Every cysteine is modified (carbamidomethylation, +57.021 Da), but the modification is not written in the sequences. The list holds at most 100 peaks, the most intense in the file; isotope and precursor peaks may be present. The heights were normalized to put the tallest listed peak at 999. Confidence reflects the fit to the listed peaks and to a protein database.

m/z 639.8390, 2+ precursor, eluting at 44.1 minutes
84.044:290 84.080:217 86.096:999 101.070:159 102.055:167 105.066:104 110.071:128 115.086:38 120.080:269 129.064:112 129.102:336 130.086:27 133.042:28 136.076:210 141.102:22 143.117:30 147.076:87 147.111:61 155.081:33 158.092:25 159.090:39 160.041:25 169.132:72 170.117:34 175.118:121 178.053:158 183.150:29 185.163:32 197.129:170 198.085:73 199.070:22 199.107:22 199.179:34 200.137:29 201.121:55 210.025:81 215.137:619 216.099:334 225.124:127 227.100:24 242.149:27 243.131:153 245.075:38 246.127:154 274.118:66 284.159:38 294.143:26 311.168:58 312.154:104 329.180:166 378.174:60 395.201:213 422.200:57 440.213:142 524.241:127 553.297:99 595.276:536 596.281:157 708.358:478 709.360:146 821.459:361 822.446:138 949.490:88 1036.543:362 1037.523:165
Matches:
- EISQLIAEGYR 99%
Modifications: none
Error: +1.5 ppm
Share of listed intensity explained: 64%
Bond coverage: 8 of 10
Source protein: DNA repair protein SWI5 homolog (Swi5, Q8K3D3)
Residues: 30-40
Peaks accounted for: imm(E-H2O) 84.04 | imm(L/I) 86.10 | imm(Q) 101.07 | a1 102.06 | imm(Y) 136.08 | y1-NH3 158.09 | y1 175.12 | int. IS 201.12 | a2 215.14 | b2-H2O 225.12 | int. QL 242.15 | b2 243.13 | int. ISQ-H2O 311.17 | b3-H2O 312.15 | int. ISQ 329.18 | y3-NH3 378.17 | y3 395.20 | b4-H2O 440.21 | y4 524.24 | b5-H2O 553.30 | y5 595.28 | y5 M+1 596.28 | y6 708.36 | y6 M+1 709.36 | y7 821.46 | y8 949.49 | y9 1036.54

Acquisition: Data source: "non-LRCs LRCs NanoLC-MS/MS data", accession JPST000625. The sample under study is from Mus musculus. Experimental condition: material: neural progenitor cells (CD133+CD24–), lateral ganglionic eminence; genotype: Tet-on H2B-GFP transgenic; treatment: doxycycline pulse at E9.5; time: embryonic day 17.5. Digestion enzyme: trypsin. Tandem mass spectra were obtained on Q Exactive.